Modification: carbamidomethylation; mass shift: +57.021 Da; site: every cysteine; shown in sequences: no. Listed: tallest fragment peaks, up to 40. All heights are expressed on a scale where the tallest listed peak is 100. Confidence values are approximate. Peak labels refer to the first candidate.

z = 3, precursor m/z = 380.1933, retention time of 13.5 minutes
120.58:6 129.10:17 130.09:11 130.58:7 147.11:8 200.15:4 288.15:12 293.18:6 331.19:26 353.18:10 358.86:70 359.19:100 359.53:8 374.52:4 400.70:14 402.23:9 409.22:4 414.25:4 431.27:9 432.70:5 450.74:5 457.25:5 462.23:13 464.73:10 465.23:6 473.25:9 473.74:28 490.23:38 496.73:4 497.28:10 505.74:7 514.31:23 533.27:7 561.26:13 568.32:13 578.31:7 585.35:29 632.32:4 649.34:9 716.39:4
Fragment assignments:
y1-H2O: 129.10
y1-NH3: 130.09
y1: 147.11
b2: 288.15
a3: 331.19
precursor-CH4SO^3: 358.86
b3: 359.19
precursor-NH3^3: 374.52
y3-NH3: 414.25
y3: 431.27
b7^2: 432.70
a4: 462.23
b4: 490.23
b8^2: 496.73
y4-CH4SO: 514.31
a5: 533.27
b5: 561.26
y4: 578.31
y5-CH4SO: 585.35
y5-NH3: 632.32
y5: 649.34
y6-CH4SO: 716.39
Candidate: RMAMAM[Oxidation]RQK
Match confidence: very strong, 99%
Elemental formula: C44H83N17O12S3
Precursor mass error: +1.0 ppm
Matched intensity: 72%
Cleavages seen: 7 of 8
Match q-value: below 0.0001
Measured neutral mass: 1137.558 Da
Order not fixed by the main ion series: R1-M2

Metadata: The peptides result from digestion with trypsin. These are HCD spectra acquired on Orbitrap Exploris 480.